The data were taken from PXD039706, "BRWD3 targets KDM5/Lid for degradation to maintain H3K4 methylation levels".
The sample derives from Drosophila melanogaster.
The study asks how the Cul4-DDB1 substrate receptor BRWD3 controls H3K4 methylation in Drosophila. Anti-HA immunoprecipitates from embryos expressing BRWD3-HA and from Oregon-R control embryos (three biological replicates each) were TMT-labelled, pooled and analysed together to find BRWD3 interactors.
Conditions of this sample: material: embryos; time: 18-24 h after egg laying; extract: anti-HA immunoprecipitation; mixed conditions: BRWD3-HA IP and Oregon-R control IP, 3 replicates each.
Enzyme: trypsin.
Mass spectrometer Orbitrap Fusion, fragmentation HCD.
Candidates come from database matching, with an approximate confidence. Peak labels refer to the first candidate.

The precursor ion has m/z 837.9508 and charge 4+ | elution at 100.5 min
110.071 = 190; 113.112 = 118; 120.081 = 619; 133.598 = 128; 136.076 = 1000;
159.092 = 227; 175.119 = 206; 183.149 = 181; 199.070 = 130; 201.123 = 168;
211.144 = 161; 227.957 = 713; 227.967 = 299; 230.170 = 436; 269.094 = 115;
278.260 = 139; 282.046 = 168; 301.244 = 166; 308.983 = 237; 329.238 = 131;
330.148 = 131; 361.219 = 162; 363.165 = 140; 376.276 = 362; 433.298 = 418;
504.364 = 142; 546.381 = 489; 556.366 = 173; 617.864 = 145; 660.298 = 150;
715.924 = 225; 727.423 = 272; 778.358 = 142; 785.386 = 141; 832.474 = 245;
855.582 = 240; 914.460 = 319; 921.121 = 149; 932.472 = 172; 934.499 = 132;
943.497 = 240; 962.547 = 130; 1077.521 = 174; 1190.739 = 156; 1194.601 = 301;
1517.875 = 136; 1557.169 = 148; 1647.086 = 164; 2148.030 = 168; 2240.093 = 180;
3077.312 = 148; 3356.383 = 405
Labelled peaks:
376.276	y1 +K[+229.1629]
433.298	y2 +G
546.381	y3 +L
855.582	y6 +PLV
1190.739	y9 +FST
556.366	b3 +[+229.1629]-NVI
932.472	b6 +EC[+57.0215]S
1194.601	b8 +YV
914.460	b6-H2O
1077.521	b7-H2O
120.081	immonium F
136.076	immonium Y
230.170	whole tag
Candidates:
#1 [+229.1629]-NVIEC[+57.0215]SYVQSTVTEATFFSTPLVLGK[+229.1629]	strong, 90%
Chemical formula: C146[13C]8H244N32[15N]2O46S | Calculated mass: 3347.7729 Da | Precursor error: +0.4 ppm | Bond coverage: 8 of 25 | From protein: Malate dehydrogenase, mitochondrial (Mdh2, Q9VEB1) | Position in protein: 271-296 | Taxon: Drosophila melanogaster | Neutral mass: 3347.774 Da | Order taken from the database: N1-I3, E4-S6, Y7-V8, Q9-F17, F18-T20, P21-V23